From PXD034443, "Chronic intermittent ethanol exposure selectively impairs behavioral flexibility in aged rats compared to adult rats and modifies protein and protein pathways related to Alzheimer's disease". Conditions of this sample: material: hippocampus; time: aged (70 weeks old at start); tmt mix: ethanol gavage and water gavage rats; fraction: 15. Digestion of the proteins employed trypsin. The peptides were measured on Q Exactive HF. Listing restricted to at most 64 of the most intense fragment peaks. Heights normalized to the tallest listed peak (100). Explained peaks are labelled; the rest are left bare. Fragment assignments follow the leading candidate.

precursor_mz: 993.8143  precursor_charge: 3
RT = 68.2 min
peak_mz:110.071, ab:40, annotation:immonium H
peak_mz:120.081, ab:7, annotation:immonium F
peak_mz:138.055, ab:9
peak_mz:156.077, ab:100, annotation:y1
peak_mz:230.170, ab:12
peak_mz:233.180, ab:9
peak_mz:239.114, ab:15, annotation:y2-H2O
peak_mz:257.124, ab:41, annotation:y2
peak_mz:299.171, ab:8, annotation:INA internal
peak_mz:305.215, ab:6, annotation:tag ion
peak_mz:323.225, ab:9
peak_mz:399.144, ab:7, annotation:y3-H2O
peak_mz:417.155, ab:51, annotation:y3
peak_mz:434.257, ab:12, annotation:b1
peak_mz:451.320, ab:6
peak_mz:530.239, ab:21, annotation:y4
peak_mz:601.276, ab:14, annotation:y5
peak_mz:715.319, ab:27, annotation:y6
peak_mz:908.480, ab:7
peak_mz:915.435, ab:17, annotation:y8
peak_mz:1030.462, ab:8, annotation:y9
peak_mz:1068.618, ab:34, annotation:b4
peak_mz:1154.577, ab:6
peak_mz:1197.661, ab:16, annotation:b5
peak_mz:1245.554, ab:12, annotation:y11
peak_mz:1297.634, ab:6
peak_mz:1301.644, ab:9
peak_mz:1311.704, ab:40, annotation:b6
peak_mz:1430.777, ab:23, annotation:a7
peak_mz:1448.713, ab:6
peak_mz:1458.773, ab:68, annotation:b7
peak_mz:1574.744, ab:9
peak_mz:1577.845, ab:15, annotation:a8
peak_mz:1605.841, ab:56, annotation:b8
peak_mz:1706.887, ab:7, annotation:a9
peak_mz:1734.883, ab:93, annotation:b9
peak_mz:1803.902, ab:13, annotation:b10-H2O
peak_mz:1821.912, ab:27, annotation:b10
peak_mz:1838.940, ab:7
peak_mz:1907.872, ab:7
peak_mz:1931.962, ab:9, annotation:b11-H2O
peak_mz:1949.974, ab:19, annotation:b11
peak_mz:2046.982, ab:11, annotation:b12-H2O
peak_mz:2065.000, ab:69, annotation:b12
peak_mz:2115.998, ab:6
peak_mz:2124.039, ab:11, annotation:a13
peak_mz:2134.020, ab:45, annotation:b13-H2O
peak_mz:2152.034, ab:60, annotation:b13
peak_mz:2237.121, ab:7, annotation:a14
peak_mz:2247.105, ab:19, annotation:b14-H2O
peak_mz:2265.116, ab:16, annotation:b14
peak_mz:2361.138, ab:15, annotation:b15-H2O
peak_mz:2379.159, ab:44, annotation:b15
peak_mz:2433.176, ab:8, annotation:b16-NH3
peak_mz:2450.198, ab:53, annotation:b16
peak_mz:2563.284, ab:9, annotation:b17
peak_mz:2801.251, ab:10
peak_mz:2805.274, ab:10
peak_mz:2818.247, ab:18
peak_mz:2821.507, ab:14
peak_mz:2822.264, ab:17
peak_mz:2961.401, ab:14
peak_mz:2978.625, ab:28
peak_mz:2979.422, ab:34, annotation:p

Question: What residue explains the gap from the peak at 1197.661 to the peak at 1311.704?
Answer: Peak-to-peak difference 114.043; matches asparagine (N), residue mass 114.043.

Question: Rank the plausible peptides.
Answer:
1. (+304.21)-ESK(+304.21)DENFFESQDSINALC(+57.02)TH, 99%

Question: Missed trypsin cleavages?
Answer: Uncut after K3; total 1.